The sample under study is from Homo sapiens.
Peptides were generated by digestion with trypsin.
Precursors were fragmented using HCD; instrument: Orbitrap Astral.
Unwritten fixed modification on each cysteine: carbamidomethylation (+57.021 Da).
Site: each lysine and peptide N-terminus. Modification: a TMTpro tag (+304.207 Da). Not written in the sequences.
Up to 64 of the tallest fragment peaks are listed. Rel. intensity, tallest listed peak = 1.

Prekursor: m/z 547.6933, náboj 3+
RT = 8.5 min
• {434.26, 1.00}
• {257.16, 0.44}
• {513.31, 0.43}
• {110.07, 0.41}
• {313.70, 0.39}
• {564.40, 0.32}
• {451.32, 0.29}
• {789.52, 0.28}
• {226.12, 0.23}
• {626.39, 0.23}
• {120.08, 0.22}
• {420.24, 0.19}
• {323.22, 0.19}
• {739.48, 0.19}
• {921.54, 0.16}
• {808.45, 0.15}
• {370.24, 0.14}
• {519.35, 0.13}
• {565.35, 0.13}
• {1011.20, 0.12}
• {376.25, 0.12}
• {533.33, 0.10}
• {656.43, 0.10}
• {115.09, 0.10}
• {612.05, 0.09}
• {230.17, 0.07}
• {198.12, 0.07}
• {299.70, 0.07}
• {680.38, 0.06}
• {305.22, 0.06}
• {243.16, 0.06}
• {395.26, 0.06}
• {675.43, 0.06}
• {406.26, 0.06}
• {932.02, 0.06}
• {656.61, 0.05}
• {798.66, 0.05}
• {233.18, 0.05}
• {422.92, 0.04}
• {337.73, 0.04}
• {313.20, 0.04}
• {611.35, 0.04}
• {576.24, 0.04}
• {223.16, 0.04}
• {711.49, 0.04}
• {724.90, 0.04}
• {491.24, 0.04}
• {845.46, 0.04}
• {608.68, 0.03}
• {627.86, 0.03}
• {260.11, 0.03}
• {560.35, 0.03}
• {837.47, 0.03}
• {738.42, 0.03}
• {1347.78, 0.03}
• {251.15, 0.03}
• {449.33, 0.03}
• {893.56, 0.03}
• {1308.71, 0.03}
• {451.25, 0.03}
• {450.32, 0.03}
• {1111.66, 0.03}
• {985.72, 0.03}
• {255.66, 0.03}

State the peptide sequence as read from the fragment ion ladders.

The 3+ precursor at m/z 547.6933 corresponds to a neutral mass of 1640.058 Da.

y series, read from the C-terminus, beginning at water plus a proton (19.018):
y1 451.32: +432.30 = K(+304.21)
y2 564.40: +113.08 = L/I
y4 789.52: +225.12 = a gap that could be P + Q
Interval from the last y ion to the full peptide (MH+): 851.55 = a gap that could be D + K(+304.21), after taking off the terminal +304.21

The b ladder begins at 1.007 (a proton) and is read from the N-terminus:
b1 376.25: +375.24 = A with the terminal +304.21
b2 513.31: +137.06 = H
b3 626.39: +113.08 = L/I
b4 739.48: +113.09 = L/I

Across the two ladders, b 739.48 to the complement of y 789.52: 113.07 = L/I

Sequence with mass gaps: AHLLL<225.12>LK. Leu and Ile weigh the same, so both are written L.

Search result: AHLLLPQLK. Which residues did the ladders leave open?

The gap of 225.12 is PQ, calculated 225.111.
The whole peptide comes to 1640.063 Da, against 1640.058 measured.

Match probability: 99%
Fragment annotation:
451.32,y1
564.40,y2
789.52,y4
395.26,y4^2
376.25,b1
513.31,b2
257.16,b2^2
626.39,b3
313.70,b3^2
739.48,b4
370.24,b4^2
675.43,y3-17
198.12,int. PQ-28
223.16,int. HL-28
226.12,int. PQ
251.15,int. HL
110.07,imm H